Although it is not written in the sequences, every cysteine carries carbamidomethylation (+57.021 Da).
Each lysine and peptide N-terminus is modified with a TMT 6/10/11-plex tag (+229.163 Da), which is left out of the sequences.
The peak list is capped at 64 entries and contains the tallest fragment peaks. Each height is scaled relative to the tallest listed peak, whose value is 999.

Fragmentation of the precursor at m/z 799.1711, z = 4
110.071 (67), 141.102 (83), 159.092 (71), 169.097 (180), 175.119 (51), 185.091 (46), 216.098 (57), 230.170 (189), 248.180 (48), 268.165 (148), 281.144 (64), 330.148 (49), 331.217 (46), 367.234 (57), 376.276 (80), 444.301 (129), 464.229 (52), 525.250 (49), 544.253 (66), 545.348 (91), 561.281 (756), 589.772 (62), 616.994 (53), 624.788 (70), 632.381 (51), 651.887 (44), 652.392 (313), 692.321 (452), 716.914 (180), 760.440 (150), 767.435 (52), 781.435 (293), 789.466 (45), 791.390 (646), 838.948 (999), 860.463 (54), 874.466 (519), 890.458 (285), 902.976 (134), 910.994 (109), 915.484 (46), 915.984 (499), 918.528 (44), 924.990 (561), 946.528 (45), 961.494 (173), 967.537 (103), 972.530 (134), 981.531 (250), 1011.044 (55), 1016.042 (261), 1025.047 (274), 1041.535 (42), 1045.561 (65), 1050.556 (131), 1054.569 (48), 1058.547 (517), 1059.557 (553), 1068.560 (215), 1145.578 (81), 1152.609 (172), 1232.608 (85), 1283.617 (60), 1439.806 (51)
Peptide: TITSQWKEEDATLSSPAVVMPTMGR, very high
PTMs: only the fixed ones
Formula: C133[13C]8H231N33[15N]2O44S2
Calculated mass: 3192.6565 Da
Precursor mass error: -0.4 ppm
Explained intensity: 86%
Backbone bonds with an ion: 21 of 24
From protein: methylmalonate-semialdehyde dehydrogenase (CoA acylating) (ALDH6A1, A0ABI8AAA9)
Location: 546-570
Protein's organism: Felis catus
Observed mass: 3192.655 Da
Order not shown by the fragments: W6-K7, T22-G24
Peak annotations: 175.119 (y1 +R), 464.229 (y4 +TMG), 561.281 (y5 +P), 281.144 (y5(2+)), 692.321 (y6 +M), 791.390 (y7 +V), 890.458 (y8 +V), 961.494 (y9 +A), 1058.547 (y10 +P), 1145.578 (y11 +S), 1232.608 (y12 +S), 331.217 (b1 +T), 444.301 (b2 +I), 545.348 (b3 +T), 632.381 (b4 +S), 760.440 (b5 +Q), 652.392 (b7(2+) +WK), 716.914 (b8(2+) +E), 781.435 (b9(2+) +E), 838.948 (b10(2+) +D), 874.466 (b11(2+) +A), 924.990 (b12(2+) +T), 981.531 (b13(2+) +L), 1025.047 (b14(2+) +S), 1068.560 (b15(2+) +S), 1152.609 (b17(2+) +PA), 544.253 (y5-NH3), 915.984 (b12-H2O(2+)), 972.530 (b13-H2O(2+)), 1016.042 (b14-H2O(2+)), 1059.557 (b15-H2O(2+)), 141.102 (int(PA-CO)), 169.097 (int(PA)), 185.091 (int(SP)), 216.098 (int(SQ)), 268.165 (int(PAV)), 330.148 (int(MPT)), 367.234 (int(PAVV)), 159.092 (imm W), 230.170 (intact tag)

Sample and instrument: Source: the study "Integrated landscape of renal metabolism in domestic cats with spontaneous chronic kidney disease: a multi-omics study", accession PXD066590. This sample is of Felis catus origin. Experimental condition: material: kidney medulla. Proteins were proteolysed with trypsin. Instrument | Orbitrap Fusion Lumos.